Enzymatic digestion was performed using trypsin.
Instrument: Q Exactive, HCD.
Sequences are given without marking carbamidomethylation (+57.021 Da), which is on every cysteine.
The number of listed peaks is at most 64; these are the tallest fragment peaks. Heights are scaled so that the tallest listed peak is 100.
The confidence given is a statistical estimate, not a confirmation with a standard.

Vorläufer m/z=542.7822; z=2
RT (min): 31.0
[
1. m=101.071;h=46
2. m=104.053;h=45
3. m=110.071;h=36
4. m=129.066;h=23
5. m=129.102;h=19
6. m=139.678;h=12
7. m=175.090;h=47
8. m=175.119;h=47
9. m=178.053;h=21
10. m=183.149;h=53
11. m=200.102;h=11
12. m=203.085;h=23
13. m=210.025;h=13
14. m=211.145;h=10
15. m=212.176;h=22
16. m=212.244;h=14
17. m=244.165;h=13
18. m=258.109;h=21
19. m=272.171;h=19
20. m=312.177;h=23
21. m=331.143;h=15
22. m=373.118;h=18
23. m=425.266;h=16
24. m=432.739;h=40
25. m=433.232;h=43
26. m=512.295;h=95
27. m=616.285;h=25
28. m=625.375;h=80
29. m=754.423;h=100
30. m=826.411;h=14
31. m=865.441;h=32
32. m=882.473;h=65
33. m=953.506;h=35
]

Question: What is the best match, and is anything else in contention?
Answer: MAQEISIHR
Confidence: 0.99

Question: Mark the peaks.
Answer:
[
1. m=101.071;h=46 imm(Q)
2. m=104.053;h=45 imm(M)
3. m=110.071;h=36 imm(H)
4. m=129.066;h=23 unknown
5. m=129.102;h=19 unknown
6. m=139.678;h=12 unknown
7. m=175.090;h=47 a2+
8. m=175.119;h=47 y1+
9. m=178.053;h=21 unknown
10. m=183.149;h=53 unknown
11. m=200.102;h=11 int AQ
12. m=203.085;h=23 b2+
13. m=210.025;h=13 unknown
14. m=211.145;h=10 unknown
15. m=212.176;h=22 unknown
16. m=212.244;h=14 unknown
17. m=244.165;h=13 unknown
18. m=258.109;h=21 int QE
19. m=272.171;h=19 unknown
20. m=312.177;h=23 y2+
21. m=331.143;h=15 b3+
22. m=373.118;h=18 unknown
23. m=425.266;h=16 y3+
24. m=432.739;h=40 y7-H2O++
25. m=433.232;h=43 y7-NH3++
26. m=512.295;h=95 y4+
27. m=616.285;h=25 unknown
28. m=625.375;h=80 y5+
29. m=754.423;h=100 y6+
30. m=826.411;h=14 unknown
31. m=865.441;h=32 y7-NH3+
32. m=882.473;h=65 y7+
33. m=953.506;h=35 y8+
]